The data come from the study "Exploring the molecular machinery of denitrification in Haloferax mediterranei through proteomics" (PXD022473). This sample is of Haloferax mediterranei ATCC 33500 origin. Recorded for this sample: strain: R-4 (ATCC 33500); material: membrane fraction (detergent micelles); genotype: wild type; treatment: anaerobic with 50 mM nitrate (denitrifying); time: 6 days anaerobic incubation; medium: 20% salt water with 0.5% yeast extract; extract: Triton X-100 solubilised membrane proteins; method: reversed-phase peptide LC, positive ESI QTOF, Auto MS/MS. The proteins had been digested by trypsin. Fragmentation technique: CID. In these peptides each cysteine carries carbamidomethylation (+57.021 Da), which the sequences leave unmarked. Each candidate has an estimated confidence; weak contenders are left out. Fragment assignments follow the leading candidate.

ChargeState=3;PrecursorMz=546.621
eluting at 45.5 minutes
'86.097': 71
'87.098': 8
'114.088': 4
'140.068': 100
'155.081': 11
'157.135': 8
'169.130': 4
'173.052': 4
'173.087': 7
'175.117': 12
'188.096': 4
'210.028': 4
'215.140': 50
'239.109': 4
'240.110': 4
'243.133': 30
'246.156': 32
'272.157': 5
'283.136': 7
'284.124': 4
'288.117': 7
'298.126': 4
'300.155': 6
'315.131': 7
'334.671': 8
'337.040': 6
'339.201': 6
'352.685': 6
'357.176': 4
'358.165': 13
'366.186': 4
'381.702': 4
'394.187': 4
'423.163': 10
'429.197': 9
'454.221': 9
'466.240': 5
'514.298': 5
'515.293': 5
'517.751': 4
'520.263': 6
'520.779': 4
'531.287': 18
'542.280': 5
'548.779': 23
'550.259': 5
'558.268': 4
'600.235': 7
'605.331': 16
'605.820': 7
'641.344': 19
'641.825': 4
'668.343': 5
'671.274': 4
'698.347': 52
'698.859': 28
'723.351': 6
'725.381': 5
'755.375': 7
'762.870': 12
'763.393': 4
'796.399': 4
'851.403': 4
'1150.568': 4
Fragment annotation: 175.117 y1 +R, 246.156 y2 +A, 531.287 y5 +VAD, 668.343 y6 +H, 334.671 y6^2, 725.381 y7 +G, 796.399 y8 +A, 520.263 y11^2 +AAT, 548.779 y12^2 +G, 605.331 y13^2 +L, 698.347 y15^2 +DA, 762.870 y16^2 +E, 243.133 b2 +LE, 358.165 b3 +D, 429.197 b4 +A, 542.280 b5 +L, 723.351 b16-H2O^2, 215.140 a2, 300.155 int. DAL, 357.176 int. DALG, 86.097 L/I immonium
Call: LEDALGAATAGHVADAR (90%)
Elemental formula: C68H112N22O25 | Calculated monoisotopic mass: 1636.8169 Da | Matched intensity: 52% | Cleavages seen: 12 of 16 | Protein: Proteasome subunit alpha (psmA, I3R8M7) | Species: Haloferax mediterranei | Observed mass: 1636.841 Da | Residues whose order the peaks leave open: A7-T9, V13-D15